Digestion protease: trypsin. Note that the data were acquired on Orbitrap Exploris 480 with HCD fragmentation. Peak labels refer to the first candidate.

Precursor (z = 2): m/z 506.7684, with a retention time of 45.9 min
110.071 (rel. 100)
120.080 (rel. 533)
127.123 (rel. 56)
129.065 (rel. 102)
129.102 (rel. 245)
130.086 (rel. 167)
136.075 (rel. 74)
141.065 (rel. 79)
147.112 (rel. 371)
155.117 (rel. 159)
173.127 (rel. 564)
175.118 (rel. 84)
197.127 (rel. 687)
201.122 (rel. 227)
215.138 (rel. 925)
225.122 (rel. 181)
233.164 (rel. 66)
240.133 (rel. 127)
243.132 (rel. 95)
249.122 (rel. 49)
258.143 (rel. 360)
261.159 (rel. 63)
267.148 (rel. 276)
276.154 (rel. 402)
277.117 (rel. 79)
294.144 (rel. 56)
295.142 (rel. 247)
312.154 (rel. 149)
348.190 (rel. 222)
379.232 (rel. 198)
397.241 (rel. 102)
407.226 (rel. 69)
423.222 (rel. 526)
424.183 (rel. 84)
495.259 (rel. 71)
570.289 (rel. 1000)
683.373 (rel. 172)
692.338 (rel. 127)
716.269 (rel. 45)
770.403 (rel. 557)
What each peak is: 147.112 y1, 276.154 y2, 423.222 y3, 570.289 y4, 683.373 y5, 770.403 y6, 243.132 b2, 129.102 y1-H2O, 130.086 y1-NH3, 258.143 y2-H2O, 225.122 b2-H2O, 312.154 b3-H2O, 215.138 a2, 173.127 int LS-CO, 201.122 int LS, 233.164 int IF-CO, 249.122 int FE-CO, 261.159 int IF, 267.148 int FF-CO, 277.117 int FE, 295.142 int FF, 348.190 int SIF, 424.183 int FFE, 495.259 int SIFF, 120.080 imm(F)
Call: ELSIFFEK
How sure: 99%
Not ruled out: none close
Elemental formula: C49H73N9O14
Monoisotopic mass: 1011.5277 Da
Precursor mass error: -5.4 ppm
Intensity explained: 79%
Bond coverage: 6 of 7
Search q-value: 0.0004
Stretches of unproven order: E1-L2